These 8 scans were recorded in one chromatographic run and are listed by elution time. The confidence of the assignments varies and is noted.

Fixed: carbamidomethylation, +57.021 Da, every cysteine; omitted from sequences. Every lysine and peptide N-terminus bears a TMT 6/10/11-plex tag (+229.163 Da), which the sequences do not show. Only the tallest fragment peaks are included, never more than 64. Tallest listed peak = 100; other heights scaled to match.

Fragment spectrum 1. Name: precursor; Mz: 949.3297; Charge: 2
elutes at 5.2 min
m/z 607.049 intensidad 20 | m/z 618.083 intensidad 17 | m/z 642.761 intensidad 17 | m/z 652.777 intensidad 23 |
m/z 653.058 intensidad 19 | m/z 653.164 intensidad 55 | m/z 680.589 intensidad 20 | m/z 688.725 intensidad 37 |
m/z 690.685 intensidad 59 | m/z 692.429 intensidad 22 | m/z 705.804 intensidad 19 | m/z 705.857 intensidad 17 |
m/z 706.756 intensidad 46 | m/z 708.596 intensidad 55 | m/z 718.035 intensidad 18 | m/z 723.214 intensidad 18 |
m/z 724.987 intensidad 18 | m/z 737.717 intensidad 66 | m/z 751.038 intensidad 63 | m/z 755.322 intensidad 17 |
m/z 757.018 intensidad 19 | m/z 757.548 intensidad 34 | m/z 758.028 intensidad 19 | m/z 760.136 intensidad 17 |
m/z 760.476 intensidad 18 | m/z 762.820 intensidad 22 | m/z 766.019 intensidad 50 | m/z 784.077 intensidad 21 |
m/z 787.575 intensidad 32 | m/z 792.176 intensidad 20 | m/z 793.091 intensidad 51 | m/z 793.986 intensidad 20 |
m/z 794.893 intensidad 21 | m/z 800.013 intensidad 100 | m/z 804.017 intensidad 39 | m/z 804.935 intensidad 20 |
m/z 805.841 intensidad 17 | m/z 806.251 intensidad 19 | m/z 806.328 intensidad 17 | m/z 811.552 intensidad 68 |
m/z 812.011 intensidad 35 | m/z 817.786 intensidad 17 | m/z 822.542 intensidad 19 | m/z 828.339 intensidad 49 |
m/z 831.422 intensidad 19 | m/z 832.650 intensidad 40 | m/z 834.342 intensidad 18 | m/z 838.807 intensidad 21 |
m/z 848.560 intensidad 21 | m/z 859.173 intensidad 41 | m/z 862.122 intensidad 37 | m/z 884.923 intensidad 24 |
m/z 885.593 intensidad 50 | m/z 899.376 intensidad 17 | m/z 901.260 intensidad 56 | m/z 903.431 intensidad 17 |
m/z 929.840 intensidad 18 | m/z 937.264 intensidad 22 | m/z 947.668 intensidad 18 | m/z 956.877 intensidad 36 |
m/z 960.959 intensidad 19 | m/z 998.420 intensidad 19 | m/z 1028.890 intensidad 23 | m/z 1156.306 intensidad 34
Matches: no confident match

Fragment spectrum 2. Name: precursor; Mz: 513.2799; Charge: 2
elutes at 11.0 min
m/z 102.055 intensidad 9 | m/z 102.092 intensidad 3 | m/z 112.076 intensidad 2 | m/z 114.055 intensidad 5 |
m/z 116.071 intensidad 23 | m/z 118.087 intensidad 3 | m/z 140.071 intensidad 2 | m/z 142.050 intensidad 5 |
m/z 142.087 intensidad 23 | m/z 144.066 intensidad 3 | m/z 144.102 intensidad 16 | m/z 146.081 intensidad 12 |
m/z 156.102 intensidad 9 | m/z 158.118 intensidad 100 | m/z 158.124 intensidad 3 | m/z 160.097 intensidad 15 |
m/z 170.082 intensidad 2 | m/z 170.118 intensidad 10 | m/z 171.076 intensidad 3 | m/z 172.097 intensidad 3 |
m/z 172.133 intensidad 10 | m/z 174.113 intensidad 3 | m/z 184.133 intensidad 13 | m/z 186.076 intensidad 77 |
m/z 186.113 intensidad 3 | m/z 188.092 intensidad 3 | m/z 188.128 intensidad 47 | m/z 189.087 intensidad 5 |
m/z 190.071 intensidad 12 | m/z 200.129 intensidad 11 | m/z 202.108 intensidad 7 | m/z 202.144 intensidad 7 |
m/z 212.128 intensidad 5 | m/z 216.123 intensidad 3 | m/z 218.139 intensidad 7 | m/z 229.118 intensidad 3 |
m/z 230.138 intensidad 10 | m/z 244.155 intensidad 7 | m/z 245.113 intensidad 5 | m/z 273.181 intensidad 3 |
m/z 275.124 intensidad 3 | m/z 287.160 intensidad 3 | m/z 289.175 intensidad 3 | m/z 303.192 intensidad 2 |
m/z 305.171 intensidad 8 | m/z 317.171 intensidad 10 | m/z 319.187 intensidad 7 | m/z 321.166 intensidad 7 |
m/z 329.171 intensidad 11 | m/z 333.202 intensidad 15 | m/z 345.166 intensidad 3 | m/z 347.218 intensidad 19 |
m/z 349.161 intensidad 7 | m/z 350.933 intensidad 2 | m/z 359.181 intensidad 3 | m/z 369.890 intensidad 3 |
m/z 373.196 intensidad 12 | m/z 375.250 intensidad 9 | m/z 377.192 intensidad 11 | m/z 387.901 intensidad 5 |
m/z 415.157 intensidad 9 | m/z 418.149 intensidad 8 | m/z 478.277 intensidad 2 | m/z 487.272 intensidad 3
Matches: no peptide assigned

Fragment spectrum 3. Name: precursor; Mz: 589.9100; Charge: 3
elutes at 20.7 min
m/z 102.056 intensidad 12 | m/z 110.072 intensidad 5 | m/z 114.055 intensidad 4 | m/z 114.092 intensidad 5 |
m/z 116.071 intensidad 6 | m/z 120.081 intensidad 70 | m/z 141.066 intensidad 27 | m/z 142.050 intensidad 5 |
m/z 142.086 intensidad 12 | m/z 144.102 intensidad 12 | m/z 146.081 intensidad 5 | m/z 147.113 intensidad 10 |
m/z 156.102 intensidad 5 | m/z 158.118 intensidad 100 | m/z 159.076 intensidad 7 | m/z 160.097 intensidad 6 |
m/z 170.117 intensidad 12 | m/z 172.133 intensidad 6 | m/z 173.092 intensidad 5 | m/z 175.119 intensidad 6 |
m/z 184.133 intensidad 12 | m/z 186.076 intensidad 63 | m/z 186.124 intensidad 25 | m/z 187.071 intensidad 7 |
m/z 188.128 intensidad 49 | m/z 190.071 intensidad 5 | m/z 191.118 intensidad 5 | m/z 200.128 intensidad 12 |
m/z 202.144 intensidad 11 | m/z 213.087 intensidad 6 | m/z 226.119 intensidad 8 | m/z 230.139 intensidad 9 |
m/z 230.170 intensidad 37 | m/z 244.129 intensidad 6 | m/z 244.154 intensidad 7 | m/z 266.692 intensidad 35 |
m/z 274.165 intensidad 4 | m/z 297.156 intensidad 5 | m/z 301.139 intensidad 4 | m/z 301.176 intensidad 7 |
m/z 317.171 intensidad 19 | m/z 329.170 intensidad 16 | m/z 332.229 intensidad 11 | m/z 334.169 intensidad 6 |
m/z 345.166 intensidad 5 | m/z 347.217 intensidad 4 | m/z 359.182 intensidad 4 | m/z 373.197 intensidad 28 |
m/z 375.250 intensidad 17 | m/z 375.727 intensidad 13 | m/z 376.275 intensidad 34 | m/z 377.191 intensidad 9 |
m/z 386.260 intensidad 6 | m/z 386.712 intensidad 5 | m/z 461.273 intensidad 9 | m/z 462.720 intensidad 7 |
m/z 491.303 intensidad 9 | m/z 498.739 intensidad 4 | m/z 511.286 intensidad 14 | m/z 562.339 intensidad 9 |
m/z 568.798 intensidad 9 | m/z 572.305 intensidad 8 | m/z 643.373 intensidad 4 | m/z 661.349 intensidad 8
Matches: no confident match

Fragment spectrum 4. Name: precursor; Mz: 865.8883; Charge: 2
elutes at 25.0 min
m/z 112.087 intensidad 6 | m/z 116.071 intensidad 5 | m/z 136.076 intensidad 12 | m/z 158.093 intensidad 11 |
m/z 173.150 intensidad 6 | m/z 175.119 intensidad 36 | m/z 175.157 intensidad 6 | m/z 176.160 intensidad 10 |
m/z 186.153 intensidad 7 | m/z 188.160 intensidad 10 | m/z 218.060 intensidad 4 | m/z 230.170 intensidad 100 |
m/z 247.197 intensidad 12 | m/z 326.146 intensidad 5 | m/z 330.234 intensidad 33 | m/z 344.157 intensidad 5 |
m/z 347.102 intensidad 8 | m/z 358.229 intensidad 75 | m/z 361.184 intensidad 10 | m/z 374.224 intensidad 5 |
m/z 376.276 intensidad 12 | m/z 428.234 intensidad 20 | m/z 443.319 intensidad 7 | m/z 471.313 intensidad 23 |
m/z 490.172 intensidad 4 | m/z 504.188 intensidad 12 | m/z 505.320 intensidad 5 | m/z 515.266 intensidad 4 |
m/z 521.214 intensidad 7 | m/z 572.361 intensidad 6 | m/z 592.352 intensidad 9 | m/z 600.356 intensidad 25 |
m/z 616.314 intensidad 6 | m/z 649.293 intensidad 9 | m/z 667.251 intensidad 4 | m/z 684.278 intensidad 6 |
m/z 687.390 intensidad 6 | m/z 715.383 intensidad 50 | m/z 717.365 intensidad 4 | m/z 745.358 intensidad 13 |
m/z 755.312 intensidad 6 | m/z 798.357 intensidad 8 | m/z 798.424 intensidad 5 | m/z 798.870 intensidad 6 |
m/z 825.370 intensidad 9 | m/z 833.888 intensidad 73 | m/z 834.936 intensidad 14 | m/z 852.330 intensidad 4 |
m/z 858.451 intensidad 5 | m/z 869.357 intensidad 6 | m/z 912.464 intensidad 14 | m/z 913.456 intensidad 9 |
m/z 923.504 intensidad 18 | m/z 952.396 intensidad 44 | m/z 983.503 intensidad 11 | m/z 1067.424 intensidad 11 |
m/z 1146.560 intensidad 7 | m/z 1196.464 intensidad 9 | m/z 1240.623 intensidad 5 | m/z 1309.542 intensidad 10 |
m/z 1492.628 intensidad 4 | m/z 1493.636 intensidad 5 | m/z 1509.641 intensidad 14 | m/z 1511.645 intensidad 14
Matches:
- QLEDM[Oxidation]NAYCGER [confident, 99%]
Modifications: oxidation on M5; Chemical formula: C67[13C]4H112N19[15N]O26S2; Theoretical neutral mass: 1729.7603 Da; Backbone bonds with an ion: 10 of 11; Source protein: Myosin-binding protein C, slow-type (Mybpc1, A0A571BEN1)
Peak assignments:
m/z 112.087 intensidad 6 (R-NH3 immonium) | m/z 116.071 intensidad 5 (?) | m/z 136.076 intensidad 12 (Y immonium) | m/z 158.093 intensidad 11 (y1-NH3) |
m/z 173.150 intensidad 6 (?) | m/z 175.119 intensidad 36 (y1) | m/z 175.157 intensidad 6 (?) | m/z 176.160 intensidad 10 (?) |
m/z 186.153 intensidad 7 (?) | m/z 188.160 intensidad 10 (?) | m/z 218.060 intensidad 4 (?) | m/z 230.170 intensidad 100 (whole tag) |
m/z 247.197 intensidad 12 (?) | m/z 326.146 intensidad 5 (?) | m/z 330.234 intensidad 33 (a1) | m/z 344.157 intensidad 5 (y3-NH3) |
m/z 347.102 intensidad 8 (internal CGE) | m/z 358.229 intensidad 75 (b1) | m/z 361.184 intensidad 10 (y3) | m/z 374.224 intensidad 5 (?) |
m/z 376.276 intensidad 12 (?) | m/z 428.234 intensidad 20 (?) | m/z 443.319 intensidad 7 (a2) | m/z 471.313 intensidad 23 (b2) |
m/z 490.172 intensidad 4 (?) | m/z 504.188 intensidad 12 (y4-NH3) | m/z 505.320 intensidad 5 (?) | m/z 515.266 intensidad 4 (?) |
m/z 521.214 intensidad 7 (y4) | m/z 572.361 intensidad 6 (a3) | m/z 592.352 intensidad 9 (?) | m/z 600.356 intensidad 25 (b3) |
m/z 616.314 intensidad 6 (?) | m/z 649.293 intensidad 9 (?) | m/z 667.251 intensidad 4 (y5-NH3) | m/z 684.278 intensidad 6 (y5) |
m/z 687.390 intensidad 6 (a4) | m/z 715.383 intensidad 50 (b4) | m/z 717.365 intensidad 4 (?) | m/z 745.358 intensidad 13 (?) |
m/z 755.312 intensidad 6 (y6) | m/z 798.357 intensidad 8 (?) | m/z 798.424 intensidad 5 (b5-CH4SO) | m/z 798.870 intensidad 6 (?) |
m/z 825.370 intensidad 9 (?) | m/z 833.888 intensidad 73 (precursor-CH4SO^2) | m/z 834.936 intensidad 14 (?) | m/z 852.330 intensidad 4 (y7-NH3) |
m/z 858.451 intensidad 5 (?) | m/z 869.357 intensidad 6 (y7) | m/z 912.464 intensidad 14 (b6-CH4SO) | m/z 913.456 intensidad 9 (?) |
m/z 923.504 intensidad 18 (?) | m/z 952.396 intensidad 44 (y8-CH4SO) | m/z 983.503 intensidad 11 (b7-CH4SO) | m/z 1067.424 intensidad 11 (y9-CH4SO) |
m/z 1146.560 intensidad 7 (b8-CH4SO) | m/z 1196.464 intensidad 9 (y10-CH4SO) | m/z 1240.623 intensidad 5 (?) | m/z 1309.542 intensidad 10 (y11-CH4SO) |
m/z 1492.628 intensidad 4 (?) | m/z 1493.636 intensidad 5 (?) | m/z 1509.641 intensidad 14 (?) | m/z 1511.645 intensidad 14 (?)

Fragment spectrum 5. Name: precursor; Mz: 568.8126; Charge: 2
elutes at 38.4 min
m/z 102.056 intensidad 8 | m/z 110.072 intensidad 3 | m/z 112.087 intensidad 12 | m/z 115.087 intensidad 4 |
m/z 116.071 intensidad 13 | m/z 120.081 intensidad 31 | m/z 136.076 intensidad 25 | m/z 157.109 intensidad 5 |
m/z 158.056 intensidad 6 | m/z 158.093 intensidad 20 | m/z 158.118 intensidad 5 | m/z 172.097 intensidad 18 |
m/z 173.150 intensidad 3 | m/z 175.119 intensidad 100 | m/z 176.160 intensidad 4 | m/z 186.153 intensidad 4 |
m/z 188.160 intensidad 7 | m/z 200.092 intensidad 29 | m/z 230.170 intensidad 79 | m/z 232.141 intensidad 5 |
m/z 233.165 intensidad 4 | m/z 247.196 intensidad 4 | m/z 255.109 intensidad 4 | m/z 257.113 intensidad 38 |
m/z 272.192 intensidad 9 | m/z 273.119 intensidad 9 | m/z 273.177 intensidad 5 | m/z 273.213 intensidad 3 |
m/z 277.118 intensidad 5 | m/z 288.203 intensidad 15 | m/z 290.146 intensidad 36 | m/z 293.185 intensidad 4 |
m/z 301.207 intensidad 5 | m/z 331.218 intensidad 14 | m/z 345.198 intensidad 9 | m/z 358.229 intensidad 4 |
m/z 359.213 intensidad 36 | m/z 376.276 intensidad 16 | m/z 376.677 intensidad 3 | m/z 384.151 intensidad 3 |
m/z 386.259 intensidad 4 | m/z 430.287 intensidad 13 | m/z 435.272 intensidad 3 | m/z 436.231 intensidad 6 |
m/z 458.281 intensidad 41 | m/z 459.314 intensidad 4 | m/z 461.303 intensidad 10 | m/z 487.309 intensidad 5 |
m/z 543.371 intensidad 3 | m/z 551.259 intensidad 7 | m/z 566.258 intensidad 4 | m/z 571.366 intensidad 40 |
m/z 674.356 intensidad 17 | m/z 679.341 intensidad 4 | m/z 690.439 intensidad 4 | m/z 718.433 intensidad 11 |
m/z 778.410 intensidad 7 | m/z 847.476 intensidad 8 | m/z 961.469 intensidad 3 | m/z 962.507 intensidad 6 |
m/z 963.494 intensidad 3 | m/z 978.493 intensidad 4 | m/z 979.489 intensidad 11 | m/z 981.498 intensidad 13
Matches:
- EVLFEDR [confident, 99%]
Modifications: only the fixed ones; Chemical formula: C48[13C]4H82N11[15N]O16; Theoretical neutral mass: 1135.6076 Da; Backbone bonds with an ion: 6 of 6; Source protein: Lysine-specific demethylase 9 (Rsbn1, Q80T69)
Peak assignments:
m/z 102.056 intensidad 8 (E immonium) | m/z 110.072 intensidad 3 (?) | m/z 112.087 intensidad 12 (R-NH3 immonium) | m/z 115.087 intensidad 4 (?) |
m/z 116.071 intensidad 13 (?) | m/z 120.081 intensidad 31 (F immonium) | m/z 136.076 intensidad 25 (?) | m/z 157.109 intensidad 5 (y1-H2O) |
m/z 158.056 intensidad 6 (?) | m/z 158.093 intensidad 20 (y1-NH3) | m/z 158.118 intensidad 5 (?) | m/z 172.097 intensidad 18 (?) |
m/z 173.150 intensidad 3 (?) | m/z 175.119 intensidad 100 (y1) | m/z 176.160 intensidad 4 (?) | m/z 186.153 intensidad 4 (?) |
m/z 188.160 intensidad 7 (?) | m/z 200.092 intensidad 29 (?) | m/z 230.170 intensidad 79 (whole tag) | m/z 232.141 intensidad 5 (?) |
m/z 233.165 intensidad 4 (?) | m/z 247.196 intensidad 4 (?) | m/z 255.109 intensidad 4 (?) | m/z 257.113 intensidad 38 (?) |
m/z 272.192 intensidad 9 (?) | m/z 273.119 intensidad 9 (y2-NH3) | m/z 273.177 intensidad 5 (?) | m/z 273.213 intensidad 3 (?) |
m/z 277.118 intensidad 5 (internal FE) | m/z 288.203 intensidad 15 (?) | m/z 290.146 intensidad 36 (y2) | m/z 293.185 intensidad 4 (?) |
m/z 301.207 intensidad 5 (?) | m/z 331.218 intensidad 14 (a1) | m/z 345.198 intensidad 9 (?) | m/z 358.229 intensidad 4 (?) |
m/z 359.213 intensidad 36 (b1) | m/z 376.276 intensidad 16 (?) | m/z 376.677 intensidad 3 (?) | m/z 384.151 intensidad 3 (?) |
m/z 386.259 intensidad 4 (?) | m/z 430.287 intensidad 13 (a2) | m/z 435.272 intensidad 3 (?) | m/z 436.231 intensidad 6 (?) |
m/z 458.281 intensidad 41 (b2) | m/z 459.314 intensidad 4 (?) | m/z 461.303 intensidad 10 (?) | m/z 487.309 intensidad 5 (?) |
m/z 543.371 intensidad 3 (a3) | m/z 551.259 intensidad 7 (?) | m/z 566.258 intensidad 4 (y4) | m/z 571.366 intensidad 40 (b3) |
m/z 674.356 intensidad 17 (?) | m/z 679.341 intensidad 4 (y5) | m/z 690.439 intensidad 4 (a4) | m/z 718.433 intensidad 11 (b4) |
m/z 778.410 intensidad 7 (y6) | m/z 847.476 intensidad 8 (b5) | m/z 961.469 intensidad 3 (?) | m/z 962.507 intensidad 6 (b6) |
m/z 963.494 intensidad 3 (?) | m/z 978.493 intensidad 4 (?) | m/z 979.489 intensidad 11 (?) | m/z 981.498 intensidad 13 (?)

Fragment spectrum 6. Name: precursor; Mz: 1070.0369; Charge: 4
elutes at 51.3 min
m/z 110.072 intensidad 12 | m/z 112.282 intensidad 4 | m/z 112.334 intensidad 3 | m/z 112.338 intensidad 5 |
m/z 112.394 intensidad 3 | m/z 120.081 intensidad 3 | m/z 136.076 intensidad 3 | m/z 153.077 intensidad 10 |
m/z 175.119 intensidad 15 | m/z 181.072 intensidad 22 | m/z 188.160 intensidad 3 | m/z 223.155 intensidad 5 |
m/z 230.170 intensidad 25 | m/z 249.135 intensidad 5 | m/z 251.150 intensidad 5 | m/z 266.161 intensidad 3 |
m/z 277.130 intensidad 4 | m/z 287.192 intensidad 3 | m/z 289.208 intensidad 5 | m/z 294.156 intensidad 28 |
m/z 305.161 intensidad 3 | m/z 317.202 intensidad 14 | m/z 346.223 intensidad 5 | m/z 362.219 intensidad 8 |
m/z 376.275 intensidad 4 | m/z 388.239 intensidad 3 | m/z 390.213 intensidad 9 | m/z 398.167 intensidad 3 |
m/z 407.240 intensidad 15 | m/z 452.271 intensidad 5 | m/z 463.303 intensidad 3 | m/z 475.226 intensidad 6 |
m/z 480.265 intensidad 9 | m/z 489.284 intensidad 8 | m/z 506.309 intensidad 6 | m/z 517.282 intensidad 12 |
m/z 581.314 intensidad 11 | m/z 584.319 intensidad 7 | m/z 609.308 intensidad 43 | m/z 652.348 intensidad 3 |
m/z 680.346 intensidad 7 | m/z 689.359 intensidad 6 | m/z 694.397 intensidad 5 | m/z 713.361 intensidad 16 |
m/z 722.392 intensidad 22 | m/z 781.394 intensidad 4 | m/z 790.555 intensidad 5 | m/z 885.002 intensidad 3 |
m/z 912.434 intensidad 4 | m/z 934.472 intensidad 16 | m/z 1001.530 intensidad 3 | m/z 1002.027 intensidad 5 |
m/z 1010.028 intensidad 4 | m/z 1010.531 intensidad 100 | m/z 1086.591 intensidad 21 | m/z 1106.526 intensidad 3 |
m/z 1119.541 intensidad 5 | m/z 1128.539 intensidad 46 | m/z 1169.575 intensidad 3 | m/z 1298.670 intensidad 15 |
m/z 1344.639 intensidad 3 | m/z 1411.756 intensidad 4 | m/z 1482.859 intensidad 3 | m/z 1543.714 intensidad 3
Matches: unidentified

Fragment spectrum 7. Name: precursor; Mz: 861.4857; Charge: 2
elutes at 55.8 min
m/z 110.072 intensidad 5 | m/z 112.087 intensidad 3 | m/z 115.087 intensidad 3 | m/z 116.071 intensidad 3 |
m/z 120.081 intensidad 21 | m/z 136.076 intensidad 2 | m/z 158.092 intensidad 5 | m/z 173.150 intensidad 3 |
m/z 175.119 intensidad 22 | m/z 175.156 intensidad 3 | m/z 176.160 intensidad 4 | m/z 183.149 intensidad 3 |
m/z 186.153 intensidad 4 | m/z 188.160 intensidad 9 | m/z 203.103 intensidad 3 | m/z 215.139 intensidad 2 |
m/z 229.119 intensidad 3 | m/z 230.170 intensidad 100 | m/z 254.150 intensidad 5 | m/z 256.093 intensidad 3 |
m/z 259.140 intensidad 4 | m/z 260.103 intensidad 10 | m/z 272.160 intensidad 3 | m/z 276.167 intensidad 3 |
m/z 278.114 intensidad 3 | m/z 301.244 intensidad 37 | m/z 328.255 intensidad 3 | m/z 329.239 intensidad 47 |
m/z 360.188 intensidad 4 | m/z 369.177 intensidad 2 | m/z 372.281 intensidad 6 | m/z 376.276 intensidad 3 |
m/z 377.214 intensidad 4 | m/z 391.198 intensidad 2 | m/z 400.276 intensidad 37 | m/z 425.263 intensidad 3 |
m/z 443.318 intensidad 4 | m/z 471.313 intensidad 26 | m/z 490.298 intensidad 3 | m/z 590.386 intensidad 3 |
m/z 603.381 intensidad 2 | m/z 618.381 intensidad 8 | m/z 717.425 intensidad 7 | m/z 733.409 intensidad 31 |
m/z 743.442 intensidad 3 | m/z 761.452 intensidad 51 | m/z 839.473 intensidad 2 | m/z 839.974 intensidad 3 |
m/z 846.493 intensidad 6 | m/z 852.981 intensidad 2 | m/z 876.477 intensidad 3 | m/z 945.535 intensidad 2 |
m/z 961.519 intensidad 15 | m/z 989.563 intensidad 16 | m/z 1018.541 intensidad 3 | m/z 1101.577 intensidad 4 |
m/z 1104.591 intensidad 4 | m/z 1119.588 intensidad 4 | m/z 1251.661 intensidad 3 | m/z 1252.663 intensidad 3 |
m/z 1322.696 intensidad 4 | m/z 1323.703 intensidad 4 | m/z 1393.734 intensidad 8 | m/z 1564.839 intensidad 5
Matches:
- VAAFDLDGTLITTR [confident, 99%]
Modifications: only the fixed ones; Chemical formula: C74[13C]4H129N18[15N]O24; Theoretical neutral mass: 1720.9562 Da; Backbone bonds with an ion: 13 of 13; Source protein: Bifunctional polynucleotide phosphatase/kinase (Pnkp, Q9JLV6)
Peak assignments:
m/z 110.072 intensidad 5 (?) | m/z 112.087 intensidad 3 (R-NH3 immonium) | m/z 115.087 intensidad 3 (?) | m/z 116.071 intensidad 3 (?) |
m/z 120.081 intensidad 21 (F immonium) | m/z 136.076 intensidad 2 (?) | m/z 158.092 intensidad 5 (y1-NH3) | m/z 173.150 intensidad 3 (?) |
m/z 175.119 intensidad 22 (y1) | m/z 175.156 intensidad 3 (?) | m/z 176.160 intensidad 4 (?) | m/z 183.149 intensidad 3 (?) |
m/z 186.153 intensidad 4 (?) | m/z 188.160 intensidad 9 (?) | m/z 203.103 intensidad 3 (internal TT) | m/z 215.139 intensidad 2 (internal TL) |
m/z 229.119 intensidad 3 (internal DL) | m/z 230.170 intensidad 100 (whole tag) | m/z 254.150 intensidad 5 (internal GTL-H2O) | m/z 256.093 intensidad 3 (?) |
m/z 259.140 intensidad 4 (y2-NH3) | m/z 260.103 intensidad 10 (?) | m/z 272.160 intensidad 3 (internal GTL) | m/z 276.167 intensidad 3 (y2) |
m/z 278.114 intensidad 3 (?) | m/z 301.244 intensidad 37 (a1) | m/z 328.255 intensidad 3 (?) | m/z 329.239 intensidad 47 (b1) |
m/z 360.188 intensidad 4 (y3-NH3) | m/z 369.177 intensidad 2 (?) | m/z 372.281 intensidad 6 (a2) | m/z 376.276 intensidad 3 (?) |
m/z 377.214 intensidad 4 (y3) | m/z 391.198 intensidad 2 (?) | m/z 400.276 intensidad 37 (b2) | m/z 425.263 intensidad 3 (?) |
m/z 443.318 intensidad 4 (a3) | m/z 471.313 intensidad 26 (b3) | m/z 490.298 intensidad 3 (y4) | m/z 590.386 intensidad 3 (a4) |
m/z 603.381 intensidad 2 (y5) | m/z 618.381 intensidad 8 (b4) | m/z 717.425 intensidad 7 (?) | m/z 733.409 intensidad 31 (b5) |
m/z 743.442 intensidad 3 (y7-H2O) | m/z 761.452 intensidad 51 (y7) | m/z 839.473 intensidad 2 (?) | m/z 839.974 intensidad 3 (?) |
m/z 846.493 intensidad 6 (b6) | m/z 852.981 intensidad 2 (precursor-NH3^2) | m/z 876.477 intensidad 3 (y8) | m/z 945.535 intensidad 2 (?) |
m/z 961.519 intensidad 15 (b7) | m/z 989.563 intensidad 16 (y9) | m/z 1018.541 intensidad 3 (b8) | m/z 1101.577 intensidad 4 (b9-H2O) |
m/z 1104.591 intensidad 4 (y10) | m/z 1119.588 intensidad 4 (b9) | m/z 1251.661 intensidad 3 (y11) | m/z 1252.663 intensidad 3 (y11 13C) |
m/z 1322.696 intensidad 4 (y12) | m/z 1323.703 intensidad 4 (y12 13C) | m/z 1393.734 intensidad 8 (y13) | m/z 1564.839 intensidad 5 (?)

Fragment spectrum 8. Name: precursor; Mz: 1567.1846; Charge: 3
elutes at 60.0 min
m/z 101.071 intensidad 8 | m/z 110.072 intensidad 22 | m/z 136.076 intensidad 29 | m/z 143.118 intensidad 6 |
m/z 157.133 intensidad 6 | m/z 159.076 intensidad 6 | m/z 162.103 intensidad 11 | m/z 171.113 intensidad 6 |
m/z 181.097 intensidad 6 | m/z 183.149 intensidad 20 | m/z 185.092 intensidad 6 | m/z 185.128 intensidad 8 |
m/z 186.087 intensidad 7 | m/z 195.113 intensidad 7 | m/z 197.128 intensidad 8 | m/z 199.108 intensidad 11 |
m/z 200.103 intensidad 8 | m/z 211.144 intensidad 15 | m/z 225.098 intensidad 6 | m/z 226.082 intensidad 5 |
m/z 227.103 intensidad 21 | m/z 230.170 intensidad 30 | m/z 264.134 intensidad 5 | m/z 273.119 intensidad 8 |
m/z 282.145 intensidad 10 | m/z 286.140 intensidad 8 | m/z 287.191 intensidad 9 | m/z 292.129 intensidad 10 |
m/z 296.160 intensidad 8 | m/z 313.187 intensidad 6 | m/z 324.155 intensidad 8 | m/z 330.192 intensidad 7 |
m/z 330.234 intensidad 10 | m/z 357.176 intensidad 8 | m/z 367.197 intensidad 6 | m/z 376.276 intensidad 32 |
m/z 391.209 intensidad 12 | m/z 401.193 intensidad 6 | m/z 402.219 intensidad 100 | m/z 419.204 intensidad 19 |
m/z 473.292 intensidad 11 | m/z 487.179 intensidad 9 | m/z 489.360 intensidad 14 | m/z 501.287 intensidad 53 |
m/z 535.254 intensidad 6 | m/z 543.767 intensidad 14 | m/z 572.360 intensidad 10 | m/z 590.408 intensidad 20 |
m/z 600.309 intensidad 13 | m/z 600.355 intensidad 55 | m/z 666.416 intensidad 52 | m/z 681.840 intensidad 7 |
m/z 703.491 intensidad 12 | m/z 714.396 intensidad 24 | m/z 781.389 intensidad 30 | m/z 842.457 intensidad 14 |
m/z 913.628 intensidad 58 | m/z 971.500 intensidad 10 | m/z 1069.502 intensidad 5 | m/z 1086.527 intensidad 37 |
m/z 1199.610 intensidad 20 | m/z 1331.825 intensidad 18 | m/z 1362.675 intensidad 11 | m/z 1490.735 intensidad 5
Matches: unknown

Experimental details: Species sampled: Mus musculus. Recorded for this sample: strain: C57BL/6 background; material: tibialis anterior muscle; health: mixed: healthy and Duchenne muscular dystrophy models; time: 80 weeks of age; multiplexed genotypes: wild type, mdx, mdx52 (3 mice each); fraction: IEF fraction 23. Protein cleavage by trypsin. Acquired on Q Exactive with HCD.